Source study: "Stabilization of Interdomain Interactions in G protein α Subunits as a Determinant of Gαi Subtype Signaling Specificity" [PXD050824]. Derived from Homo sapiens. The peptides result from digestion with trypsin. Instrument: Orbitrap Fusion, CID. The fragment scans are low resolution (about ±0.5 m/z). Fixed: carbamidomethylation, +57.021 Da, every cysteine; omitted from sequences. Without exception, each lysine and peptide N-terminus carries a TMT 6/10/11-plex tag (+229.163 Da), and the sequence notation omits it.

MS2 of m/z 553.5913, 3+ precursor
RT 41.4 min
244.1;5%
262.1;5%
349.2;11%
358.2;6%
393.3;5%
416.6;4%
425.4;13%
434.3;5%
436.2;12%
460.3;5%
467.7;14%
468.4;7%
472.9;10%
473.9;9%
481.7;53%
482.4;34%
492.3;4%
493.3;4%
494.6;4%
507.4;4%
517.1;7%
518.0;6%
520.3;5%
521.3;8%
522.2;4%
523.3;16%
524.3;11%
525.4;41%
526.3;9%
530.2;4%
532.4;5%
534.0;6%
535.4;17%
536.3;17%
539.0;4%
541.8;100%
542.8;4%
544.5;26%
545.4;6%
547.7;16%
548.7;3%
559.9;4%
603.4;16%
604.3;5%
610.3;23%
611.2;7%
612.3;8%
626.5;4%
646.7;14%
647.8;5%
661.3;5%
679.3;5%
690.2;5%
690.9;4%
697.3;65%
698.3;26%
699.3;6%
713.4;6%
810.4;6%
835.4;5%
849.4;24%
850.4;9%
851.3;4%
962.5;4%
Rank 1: NSSCGGGISSSSSSR
Chance of being right: 99%
Chemical formula: C59[13C]4H108N21[15N]O28S | Calculated mass: 1657.7529 Da | Matched intensity: 49% | Taxon: Homo sapiens | Measured neutral mass: 1657.752 Da | Order not fixed by the main ion series: N1-G6, S13-R15
Fragment annotation: 349.2 = y3, 425.4 = b7++ or y9-H2O++, 434.3 = y9++, 436.2 = y4, 472.9 = b8-H2O++, 481.7 = b8++, 523.3 = y5, 525.4 = b9++, 547.7 = p-H2O+++, 603.4 = b11-H2O++, 610.3 = y6, 611.2 = y6 M+1, 612.3 = b11++, 646.7 = b12-H2O++, 661.3 = b4-NH3, 679.3 = y7-H2O, 697.3 = y7, 698.3 = y7 M+1, 810.4 = y8, 849.4 = b7, 850.4 = b7 M+1, 962.5 = b8